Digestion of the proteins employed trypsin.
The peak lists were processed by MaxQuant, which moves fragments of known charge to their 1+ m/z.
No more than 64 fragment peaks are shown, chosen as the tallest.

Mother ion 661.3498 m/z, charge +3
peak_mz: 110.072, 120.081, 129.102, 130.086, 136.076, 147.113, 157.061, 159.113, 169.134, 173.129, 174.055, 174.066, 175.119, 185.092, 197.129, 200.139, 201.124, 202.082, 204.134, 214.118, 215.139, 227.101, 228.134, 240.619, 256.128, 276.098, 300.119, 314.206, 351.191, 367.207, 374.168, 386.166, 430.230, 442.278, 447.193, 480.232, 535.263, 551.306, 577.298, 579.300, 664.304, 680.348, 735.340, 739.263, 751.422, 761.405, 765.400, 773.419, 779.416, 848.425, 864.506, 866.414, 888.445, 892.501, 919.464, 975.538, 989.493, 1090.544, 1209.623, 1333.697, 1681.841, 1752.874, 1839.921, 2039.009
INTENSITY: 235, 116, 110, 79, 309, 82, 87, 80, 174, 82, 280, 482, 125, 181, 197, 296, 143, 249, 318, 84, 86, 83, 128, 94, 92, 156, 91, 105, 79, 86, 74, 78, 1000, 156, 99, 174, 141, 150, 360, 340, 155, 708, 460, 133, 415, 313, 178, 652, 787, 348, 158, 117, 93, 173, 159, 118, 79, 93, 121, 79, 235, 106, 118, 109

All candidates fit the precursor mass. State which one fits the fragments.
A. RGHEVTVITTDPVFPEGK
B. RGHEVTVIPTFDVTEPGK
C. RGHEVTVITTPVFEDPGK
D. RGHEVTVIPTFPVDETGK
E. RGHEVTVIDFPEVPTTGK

A, peptide RGHEVTVITTDPVFPEGK. Matching the b and y ions to the spectrum gives 16 for A, 12 for B, 13 for C, 10 for D and 10 for E.

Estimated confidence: near certain, 99%
Fragment assignments: 147.113 (y1); 204.134 (y2); 430.230 (y4); 577.298 (y5); 773.419 (y7); 888.445 (y8); 989.493 (y9); 1090.544 (y10); 351.191 (b3); 480.232 (b4); 240.619 (b4^2); 579.300 (b5); 680.348 (b6); 779.416 (b7); 892.501 (b8); 1209.623 (b11); 129.102 (y1-H2O); 130.086 (y1-NH3); 761.405 (b7-H2O); 975.538 (b9-H2O); 551.306 (a5); 751.422 (a7); 864.506 (a8); 169.134 (int(PV-CO)); 173.129 (int(VT-CO)); 197.129 (int(PV)); 201.124 (int(VT)); 215.139 (int(IT)); 227.101 (int(PE)); 314.206 (int(TVI)); 110.072 (imm(H)); 120.081 (imm(F))